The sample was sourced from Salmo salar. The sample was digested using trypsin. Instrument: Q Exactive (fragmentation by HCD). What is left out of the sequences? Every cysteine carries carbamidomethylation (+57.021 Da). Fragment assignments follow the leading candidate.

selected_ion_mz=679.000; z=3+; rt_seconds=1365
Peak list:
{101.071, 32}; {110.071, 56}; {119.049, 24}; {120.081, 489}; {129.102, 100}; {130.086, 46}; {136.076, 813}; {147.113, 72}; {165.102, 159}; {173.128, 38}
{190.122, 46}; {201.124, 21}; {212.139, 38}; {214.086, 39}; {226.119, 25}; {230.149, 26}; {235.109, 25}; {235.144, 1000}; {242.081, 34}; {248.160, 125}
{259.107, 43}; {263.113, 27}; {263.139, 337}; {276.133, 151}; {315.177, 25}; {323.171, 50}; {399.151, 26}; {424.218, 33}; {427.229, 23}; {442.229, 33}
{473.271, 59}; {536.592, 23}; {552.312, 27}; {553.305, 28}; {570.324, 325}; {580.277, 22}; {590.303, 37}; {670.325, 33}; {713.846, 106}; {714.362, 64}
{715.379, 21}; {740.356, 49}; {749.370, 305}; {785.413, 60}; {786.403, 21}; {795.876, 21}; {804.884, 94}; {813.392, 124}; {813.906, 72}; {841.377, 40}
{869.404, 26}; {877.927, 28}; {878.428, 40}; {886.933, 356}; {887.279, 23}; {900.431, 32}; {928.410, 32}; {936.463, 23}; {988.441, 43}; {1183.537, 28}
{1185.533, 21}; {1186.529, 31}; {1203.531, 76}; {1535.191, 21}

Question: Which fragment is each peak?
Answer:
| m/z | ion |
|---|---|
| 147.113 | y1 |
| 248.160 | y2 |
| 473.271 | y4 |
| 570.324 | y5 |
| 785.413 | y8 |
| 900.431 | y9 |
| 670.325 | y13^2 |
| 713.846 | y14^2 |
| 749.370 | y15^2 |
| 813.392 | y16^2 |
| 886.933 | y17^2 |
| 936.463 | y18^2 |
| 263.139 | b2 |
| 129.102 | y1-H2O |
| 130.086 | y1-NH3 |
| 230.149 | y2-H2O |
| 552.312 | y5-H2O |
| 553.305 | y5-NH3 |
| 740.356 | y15-H2O^2 |
| 804.884 | y16-NH3^2 |
| 877.927 | y17-H2O^2 |
| 878.428 | y17-NH3^2 |
| 235.144 | a2 |
| 226.119 | int. PQ |
| 276.133 | int. FQ |
| 315.177 | int. ASR |
| 323.171 | int. PPQ |
| 399.151 | int. PGED |
| 424.218 | int. PPQT |
| 101.071 | imm. Q |
| 120.081 | imm. F |
| 136.076 | imm. Y |

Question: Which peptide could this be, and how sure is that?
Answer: YVFQASRPGEDAGSPPQTK
Match confidence: 0.99

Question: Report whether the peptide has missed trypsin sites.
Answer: No missed sites.

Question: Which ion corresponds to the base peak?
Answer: The peak at m/z 235.144 is the ion a2, which here means the first 2 residues (YV), charge 1+, minus CO.